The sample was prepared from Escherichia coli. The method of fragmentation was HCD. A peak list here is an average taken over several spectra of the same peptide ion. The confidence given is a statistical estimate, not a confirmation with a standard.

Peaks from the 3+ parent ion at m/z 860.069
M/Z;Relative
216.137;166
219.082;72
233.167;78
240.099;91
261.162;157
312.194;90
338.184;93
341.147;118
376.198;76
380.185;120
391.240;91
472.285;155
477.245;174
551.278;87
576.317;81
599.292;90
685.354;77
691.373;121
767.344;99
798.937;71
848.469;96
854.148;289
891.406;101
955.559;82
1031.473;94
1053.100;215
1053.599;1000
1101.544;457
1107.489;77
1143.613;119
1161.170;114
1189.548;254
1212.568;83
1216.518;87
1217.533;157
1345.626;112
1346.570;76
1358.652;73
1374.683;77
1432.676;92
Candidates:
#1 MEKTYNPQDIEQPLYEHWEK - probable
Modifications: none
Elemental formula: C116H168N28O37S
Monoisotopic mass: 2577.1846 Da
Intensity explained: 21%
Bonds covered: 6 of 19
Protein's organism: Escherichia coli
Assignments: 341.147 is int(PQD), 551.278 is y8^2, 599.292 is y4, 767.344 is b6, 891.406 is y6, 1101.544 is y8, 1107.489 is b9, 1212.568 is y9-NH3, 1358.652 is y10